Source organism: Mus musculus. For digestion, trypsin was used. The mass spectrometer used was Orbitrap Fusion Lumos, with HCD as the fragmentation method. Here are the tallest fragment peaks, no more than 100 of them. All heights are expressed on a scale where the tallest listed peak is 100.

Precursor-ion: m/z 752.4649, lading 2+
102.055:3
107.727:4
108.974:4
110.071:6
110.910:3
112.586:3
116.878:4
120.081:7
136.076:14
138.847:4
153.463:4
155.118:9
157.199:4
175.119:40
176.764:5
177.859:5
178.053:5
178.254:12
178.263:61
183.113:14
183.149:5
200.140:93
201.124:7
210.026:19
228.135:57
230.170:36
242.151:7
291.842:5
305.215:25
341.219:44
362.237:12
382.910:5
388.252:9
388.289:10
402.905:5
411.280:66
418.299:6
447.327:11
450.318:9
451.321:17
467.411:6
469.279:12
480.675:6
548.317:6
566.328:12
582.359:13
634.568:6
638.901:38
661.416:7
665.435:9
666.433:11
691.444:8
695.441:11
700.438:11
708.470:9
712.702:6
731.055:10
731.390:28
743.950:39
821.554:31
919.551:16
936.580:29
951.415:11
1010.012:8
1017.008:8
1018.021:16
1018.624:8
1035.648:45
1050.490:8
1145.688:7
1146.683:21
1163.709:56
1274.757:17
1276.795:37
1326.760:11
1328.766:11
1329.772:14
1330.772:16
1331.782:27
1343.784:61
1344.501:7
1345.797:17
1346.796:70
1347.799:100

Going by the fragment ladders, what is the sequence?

For the precursor at m/z 752.4649 in charge state 2+, the neutral mass is 1502.915 Da.

From a start of water plus a proton (19.018), the y ions read from the C-terminal end:
y1 175.119: +156.101 = R
y3 708.470: +533.351 = a mass that would fit K(+304.21) + T
y4 821.554: +113.084 = L/I
y5 936.580: +115.026 = D
y6 1035.648: +99.068 = V
y7 1163.709: +128.061 = Q
y8 1276.795: +113.086 = L/I
From the final y ion to the full peptide (MH+): 227.13 = a mass that would fit A + R, or L/I + N, or Q + V

b ions in order from the N-terminus, measured from a proton (1.007):
b2 228.135: +227.128 = a mass that would fit A + R, or L/I + N, or Q + V
b3 341.219: +113.084 = L/I
b4 469.279: +128.060 = Q

That gives [gap 227.128]LQVDL[gap 533.351]R; these steps do not settle the rest. L stands for leucine or isoleucine, which have the same mass.

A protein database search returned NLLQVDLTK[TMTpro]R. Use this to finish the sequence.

Gap 227.128 -> NL (227.127)
Gap 533.351 -> TK[TMTpro] (533.350)
The peptide's calculated mass is 1502.911 Da.

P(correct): 99%
Fragment matches: 175.12 = y1, 200.14 = a2, 228.14 = b2, 305.22 = cleaved tag, 341.22 = b3, 469.28 = b4, 582.36 = y7^2+, 638.90 = y8^2+, 691.44 = y3-17, 695.44 = y9^2+, 708.47 = y3, 743.95 = p-17^2+, 821.55 = y4, 919.55 = y5-17, 936.58 = y5, 1018.62 = y6-17, 1035.65 = y6, 1145.69 = y7-18, 1146.68 = y7-17, 1163.71 = y7, 1276.80 = y8